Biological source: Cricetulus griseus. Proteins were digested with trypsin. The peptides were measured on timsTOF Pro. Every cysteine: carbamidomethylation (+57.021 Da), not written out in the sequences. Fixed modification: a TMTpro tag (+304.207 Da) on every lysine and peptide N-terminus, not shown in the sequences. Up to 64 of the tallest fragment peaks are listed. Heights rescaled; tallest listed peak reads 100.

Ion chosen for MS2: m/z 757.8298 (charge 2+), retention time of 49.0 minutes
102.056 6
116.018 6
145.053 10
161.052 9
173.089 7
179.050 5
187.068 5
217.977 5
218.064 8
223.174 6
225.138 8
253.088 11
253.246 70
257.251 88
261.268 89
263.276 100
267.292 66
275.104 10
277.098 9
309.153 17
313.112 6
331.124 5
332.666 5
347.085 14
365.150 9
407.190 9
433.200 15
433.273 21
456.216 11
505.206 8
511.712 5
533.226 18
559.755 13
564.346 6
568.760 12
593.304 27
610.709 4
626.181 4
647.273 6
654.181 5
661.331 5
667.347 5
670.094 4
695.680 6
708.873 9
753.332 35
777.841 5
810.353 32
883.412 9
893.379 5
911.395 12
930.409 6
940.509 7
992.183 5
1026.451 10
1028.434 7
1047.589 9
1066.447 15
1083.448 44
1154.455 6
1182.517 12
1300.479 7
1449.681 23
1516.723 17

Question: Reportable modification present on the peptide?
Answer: No, there is none to report.

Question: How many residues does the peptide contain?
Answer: Its length is 11 residues.

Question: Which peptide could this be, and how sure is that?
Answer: QCCGTDGVEAN
Assignment confidence: 0.99

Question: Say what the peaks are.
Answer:
- 102.056: Imm-E
- 187.068: y2-NH3
- 433.273: b1
- 593.304: b2
- 753.332: b3
- 810.353: b4
- 883.412: a5
- 911.395: b5
- 1083.448: b7
- 1182.517: b8

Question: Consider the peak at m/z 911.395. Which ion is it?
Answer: At m/z 911.395: b5, corresponding to the first 5 residues (QCCGT), charge 1+.

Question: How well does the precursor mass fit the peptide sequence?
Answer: -0.7 ppm, based on a calculated m/z of 757.8304.

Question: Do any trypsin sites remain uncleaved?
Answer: Count: 0.